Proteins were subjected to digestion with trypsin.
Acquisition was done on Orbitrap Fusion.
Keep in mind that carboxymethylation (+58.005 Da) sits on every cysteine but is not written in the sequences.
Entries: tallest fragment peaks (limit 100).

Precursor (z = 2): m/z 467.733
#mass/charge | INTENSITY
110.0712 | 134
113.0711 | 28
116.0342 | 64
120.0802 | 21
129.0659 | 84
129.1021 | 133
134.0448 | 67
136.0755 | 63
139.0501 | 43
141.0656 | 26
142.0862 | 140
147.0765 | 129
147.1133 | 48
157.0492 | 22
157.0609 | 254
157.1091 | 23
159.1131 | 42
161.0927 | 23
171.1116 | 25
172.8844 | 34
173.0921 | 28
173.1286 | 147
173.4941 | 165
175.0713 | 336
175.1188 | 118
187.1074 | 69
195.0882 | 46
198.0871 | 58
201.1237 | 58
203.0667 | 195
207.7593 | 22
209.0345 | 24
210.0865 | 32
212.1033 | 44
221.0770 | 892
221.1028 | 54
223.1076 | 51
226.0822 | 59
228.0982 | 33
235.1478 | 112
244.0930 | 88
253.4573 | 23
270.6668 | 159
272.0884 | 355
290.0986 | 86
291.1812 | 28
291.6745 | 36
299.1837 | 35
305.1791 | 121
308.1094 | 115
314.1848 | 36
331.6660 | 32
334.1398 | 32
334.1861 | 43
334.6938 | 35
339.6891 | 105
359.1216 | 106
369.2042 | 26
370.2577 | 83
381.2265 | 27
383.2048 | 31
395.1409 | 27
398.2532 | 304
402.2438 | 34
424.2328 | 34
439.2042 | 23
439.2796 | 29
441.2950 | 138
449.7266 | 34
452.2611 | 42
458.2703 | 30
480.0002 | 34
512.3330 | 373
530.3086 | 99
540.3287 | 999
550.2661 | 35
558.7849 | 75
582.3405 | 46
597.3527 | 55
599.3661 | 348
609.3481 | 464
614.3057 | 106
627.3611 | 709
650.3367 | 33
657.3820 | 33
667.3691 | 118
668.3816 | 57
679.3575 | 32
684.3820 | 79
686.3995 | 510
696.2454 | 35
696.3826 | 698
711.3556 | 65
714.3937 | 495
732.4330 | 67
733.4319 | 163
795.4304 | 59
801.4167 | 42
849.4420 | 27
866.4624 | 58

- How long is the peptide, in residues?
  A total of 10 residues.

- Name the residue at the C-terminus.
  Serine, i.e. S.

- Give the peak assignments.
  134.0448: y1 +S[+27.9949], 221.0770: y2 +S, 308.1094: y3 +S, 395.1409: y4 +S, 299.1837: b3 +RAA, 398.2532: b4 +V, 235.1478: b5(2+) +A, 540.3287: b6 +A, 270.6668: b6(2+), 627.3611: b7 +S, 314.1848: b7(2+), 714.3937: b8 +S, 801.4167: b9 +S, 116.0342: y1-H2O, 203.0667: y2-H2O, 290.0986: y3-H2O, 381.2265: b4-NH3, 452.2611: b5-NH3, 609.3481: b7-H2O, 305.1791: b7-H2O(2+), 696.3826: b8-H2O, 370.2577: a4, 512.3330: a6, 599.3661: a7, 686.3995: a8, 147.0765: internal SS-CO, 157.0609: internal SS-H2O, 171.1116: internal AV, 175.0713: internal SS

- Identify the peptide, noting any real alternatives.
  1) RAAVAASSSS[+27.9949] (prob. 0.90)

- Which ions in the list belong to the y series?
  y1, y2, y3 and y4.

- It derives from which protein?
  Large ribosomal subunit protein eL37 (RPL37, P61927), residues 88 to 97.

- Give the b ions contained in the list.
  b3, b4, b5, b6, b7, b8 and b9.

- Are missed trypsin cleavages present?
  1, after R1.